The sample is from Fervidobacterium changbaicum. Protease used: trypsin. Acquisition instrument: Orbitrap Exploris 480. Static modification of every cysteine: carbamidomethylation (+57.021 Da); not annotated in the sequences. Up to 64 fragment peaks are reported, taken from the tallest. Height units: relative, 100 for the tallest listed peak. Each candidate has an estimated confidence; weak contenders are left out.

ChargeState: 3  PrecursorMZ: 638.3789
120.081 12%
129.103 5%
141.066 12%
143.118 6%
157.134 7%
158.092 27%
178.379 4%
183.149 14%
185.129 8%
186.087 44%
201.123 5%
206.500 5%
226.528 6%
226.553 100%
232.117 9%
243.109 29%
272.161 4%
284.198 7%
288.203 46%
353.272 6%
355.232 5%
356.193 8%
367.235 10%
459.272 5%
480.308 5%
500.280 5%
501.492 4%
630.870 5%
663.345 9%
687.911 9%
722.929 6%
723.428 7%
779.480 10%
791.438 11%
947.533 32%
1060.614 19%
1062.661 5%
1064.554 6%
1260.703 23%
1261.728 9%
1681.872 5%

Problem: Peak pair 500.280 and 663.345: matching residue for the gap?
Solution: With a residue mass of 163.063, tyrosine (Y) matches the gap of 163.065.

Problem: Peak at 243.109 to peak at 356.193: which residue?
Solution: A residue mass of 113.084, that of leucine or isoleucine (L/I), matches the observed gap of 113.084.

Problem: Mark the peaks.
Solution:
288.203 → y2+
500.280 → y4+
663.345 → y5+
791.438 → y6+
947.533 → y8+
1060.614 → y9+
630.870 → y11++
722.929 → y13++
186.087 → b2+
243.109 → b3+
356.193 → b4+
158.092 → a2+
157.134 → internal-LA-CO
185.129 → internal-LA
201.123 → internal-IS
272.161 → internal-AIS
284.198 → internal-GLL
355.232 → internal-AGLL
723.428 → y13++ isotope

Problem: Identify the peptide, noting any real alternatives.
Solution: NAGLLAISILGVKYPDLR
How sure: firm

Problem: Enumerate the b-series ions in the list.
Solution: b2, b3 and b4.

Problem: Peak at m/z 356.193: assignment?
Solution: What appears at m/z 356.193 is b4+, namely the first 4 residues (NAGL), charge 1+.

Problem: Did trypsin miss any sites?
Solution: The sequence shows 1: after K13.